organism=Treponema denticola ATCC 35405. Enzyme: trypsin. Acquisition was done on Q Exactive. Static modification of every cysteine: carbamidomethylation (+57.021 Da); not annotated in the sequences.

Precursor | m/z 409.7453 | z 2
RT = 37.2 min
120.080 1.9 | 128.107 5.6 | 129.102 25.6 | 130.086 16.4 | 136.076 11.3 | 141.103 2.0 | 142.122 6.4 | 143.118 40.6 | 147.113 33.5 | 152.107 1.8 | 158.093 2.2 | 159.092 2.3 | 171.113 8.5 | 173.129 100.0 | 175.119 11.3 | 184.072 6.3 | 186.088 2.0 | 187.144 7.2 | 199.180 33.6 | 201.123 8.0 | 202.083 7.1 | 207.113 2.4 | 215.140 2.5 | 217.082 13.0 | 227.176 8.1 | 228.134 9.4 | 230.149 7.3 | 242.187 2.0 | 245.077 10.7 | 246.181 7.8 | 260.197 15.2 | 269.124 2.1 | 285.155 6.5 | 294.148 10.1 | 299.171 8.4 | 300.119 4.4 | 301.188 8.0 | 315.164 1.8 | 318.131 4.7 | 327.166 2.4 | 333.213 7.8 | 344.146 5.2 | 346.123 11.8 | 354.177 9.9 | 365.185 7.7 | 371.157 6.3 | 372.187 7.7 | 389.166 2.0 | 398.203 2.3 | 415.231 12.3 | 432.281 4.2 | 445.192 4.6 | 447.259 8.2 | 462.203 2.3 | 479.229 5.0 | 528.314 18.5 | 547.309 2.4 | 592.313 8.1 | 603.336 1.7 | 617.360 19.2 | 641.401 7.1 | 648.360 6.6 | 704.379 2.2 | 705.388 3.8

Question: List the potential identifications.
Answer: {"LLINAM[+15.9949]K": 0.99}

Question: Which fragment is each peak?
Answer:
129.102 → y1-H2O
130.086 → y1-NH3
147.113 → y1
199.180 → a2
227.176 → b2
230.149 → y2-CH4SO
294.148 → y2
299.171 → internal INA
301.188 → y3-CH4SO
365.185 → y3
415.231 → y4-CH4SO
462.203 → y4-NH3
479.229 → y4
528.314 → y5-CH4SO
592.313 → y5
641.401 → y6-CH4SO
705.388 → y6

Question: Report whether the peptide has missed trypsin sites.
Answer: No.

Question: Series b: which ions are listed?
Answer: b2.

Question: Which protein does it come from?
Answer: Aspartate ammonia-lyase, putative (TDE_1993, Q73L72), residues 373 to 379.

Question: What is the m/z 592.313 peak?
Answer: m/z 592.313 is labelled y5, which refers to the last 5 residues (INAMK), charge 1+.